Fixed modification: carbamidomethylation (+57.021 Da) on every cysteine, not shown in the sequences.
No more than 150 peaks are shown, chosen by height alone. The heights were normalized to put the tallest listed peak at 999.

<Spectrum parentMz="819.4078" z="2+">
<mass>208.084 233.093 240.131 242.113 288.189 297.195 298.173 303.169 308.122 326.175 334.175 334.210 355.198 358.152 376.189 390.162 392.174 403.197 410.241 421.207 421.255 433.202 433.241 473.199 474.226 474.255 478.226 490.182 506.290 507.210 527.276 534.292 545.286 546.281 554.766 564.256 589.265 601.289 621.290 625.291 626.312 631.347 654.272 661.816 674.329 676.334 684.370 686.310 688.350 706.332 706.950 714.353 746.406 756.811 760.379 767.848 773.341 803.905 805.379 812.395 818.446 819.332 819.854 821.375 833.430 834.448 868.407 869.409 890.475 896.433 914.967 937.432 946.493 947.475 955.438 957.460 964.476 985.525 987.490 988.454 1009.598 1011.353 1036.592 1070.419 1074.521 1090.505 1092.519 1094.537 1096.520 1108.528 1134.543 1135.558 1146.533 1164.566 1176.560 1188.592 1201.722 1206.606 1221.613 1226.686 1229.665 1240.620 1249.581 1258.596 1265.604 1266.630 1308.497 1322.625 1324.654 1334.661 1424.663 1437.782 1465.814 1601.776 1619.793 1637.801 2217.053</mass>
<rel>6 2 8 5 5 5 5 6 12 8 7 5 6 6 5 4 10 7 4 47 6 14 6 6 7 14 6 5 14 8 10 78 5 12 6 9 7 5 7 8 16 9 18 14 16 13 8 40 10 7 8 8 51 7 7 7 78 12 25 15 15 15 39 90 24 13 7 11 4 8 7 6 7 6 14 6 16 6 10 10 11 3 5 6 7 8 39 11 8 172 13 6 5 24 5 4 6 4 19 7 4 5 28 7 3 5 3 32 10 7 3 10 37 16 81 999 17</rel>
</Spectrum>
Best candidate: K[+86.0368]TGTAEMSSILEER [40%]
Neutral mass: 1636.801 Da
Peak identities: 288.189 a2, 298.173 b2-18, 355.198 b3-18, 403.197 b7(2+), 433.202 y3, 474.226 y8-17(2+), 474.255 b4, 527.276 b5-18, 545.286 b5, 546.281 y4, 661.816 y12(2+), 674.329 b6, 746.406 y6, 805.379 b7, 833.430 y7, 964.476 y8, 1074.521 b10-18, 1092.519 b10, 1146.533 y10-18, 1164.566 y10, 1188.592 b11-17, 1265.604 y11, 1322.625 y12, 1334.661 b12, 1637.801 parent

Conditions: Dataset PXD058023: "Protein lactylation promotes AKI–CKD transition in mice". The sample under study is from Mus musculus. Sample conditions: material: kidney. Digest: trypsin. The mass spectrometer was timsTOF Pro. Charge deconvolution was applied to those fragments whose charge was readable.